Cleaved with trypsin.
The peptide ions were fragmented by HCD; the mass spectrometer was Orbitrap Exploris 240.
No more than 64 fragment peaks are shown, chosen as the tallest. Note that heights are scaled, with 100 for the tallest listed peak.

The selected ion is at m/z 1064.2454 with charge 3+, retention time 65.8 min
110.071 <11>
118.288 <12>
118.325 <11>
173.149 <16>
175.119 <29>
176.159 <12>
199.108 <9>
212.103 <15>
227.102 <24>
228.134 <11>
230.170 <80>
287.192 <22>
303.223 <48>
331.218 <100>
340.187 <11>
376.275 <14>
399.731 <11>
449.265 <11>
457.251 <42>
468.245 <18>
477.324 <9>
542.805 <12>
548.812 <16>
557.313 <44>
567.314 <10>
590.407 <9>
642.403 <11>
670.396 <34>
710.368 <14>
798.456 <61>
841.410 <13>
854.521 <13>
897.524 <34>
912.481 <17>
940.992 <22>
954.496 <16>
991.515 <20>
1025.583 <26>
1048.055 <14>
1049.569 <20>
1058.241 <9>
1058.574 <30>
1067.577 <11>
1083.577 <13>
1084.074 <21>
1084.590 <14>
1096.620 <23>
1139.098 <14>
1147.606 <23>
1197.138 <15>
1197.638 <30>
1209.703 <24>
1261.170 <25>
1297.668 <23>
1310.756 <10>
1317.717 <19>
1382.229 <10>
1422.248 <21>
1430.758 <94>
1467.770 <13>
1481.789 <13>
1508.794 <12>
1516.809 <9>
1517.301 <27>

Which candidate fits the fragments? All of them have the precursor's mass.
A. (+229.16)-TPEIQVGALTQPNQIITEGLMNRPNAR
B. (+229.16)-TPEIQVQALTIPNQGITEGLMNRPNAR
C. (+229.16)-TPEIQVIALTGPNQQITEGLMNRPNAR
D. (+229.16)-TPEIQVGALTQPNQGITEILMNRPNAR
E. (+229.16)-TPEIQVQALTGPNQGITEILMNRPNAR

Result: E, (+229.16)-TPEIQVQALTGPNQGITEILMNRPNAR. b and y ions with a match: 17 for A, 22 for B, 14 for C, 19 for D and 24 for E.

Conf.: 99%
Peak assignments: 331.218 = b1; 1430.758 = y26²⁺; 230.170 = tag ion; 798.456 = b5; 303.223 = a1; 557.313 = b3; 457.251 = y4; 897.524 = b6; 670.396 = b4; 1197.638 = y22²⁺+i; 1058.574 = p-NH3³⁺; 175.119 = y1; 1025.583 = b7; 1261.170 = y23²⁺; 227.102 = int. PE; 1209.703 = b9; 1147.606 = y21²⁺; 1096.620 = b8; 1297.668 = y11-NH3; 940.992 = y17²⁺; 1084.074 = y20²⁺+i; 1422.248 = y26-NH3²⁺; 991.515 = y18²⁺; 1317.717 = y24²⁺; 468.245 = int. PEIQ; 912.481 = y16²⁺; 954.496 = y8-NH3; 212.103 = int. PN; 1197.138 = y22²⁺; 1139.098 = y21-NH3²⁺; 1048.055 = y19²⁺; 710.368 = y6-NH3; 1083.577 = y20²⁺; 841.410 = y7-NH3; 1467.770 = y13-NH3; 1508.794 = b26²⁺; 542.805 = y9²⁺; 1067.577 = y9-NH3; 642.403 = a4; 228.134 = int. QV; 340.187 = int. PEI; 1382.229 = y25²⁺; 1310.756 = b10; 567.314 = int. PEIQV; 199.108 = int. PE-CO; 1058.241 = p-H2O³⁺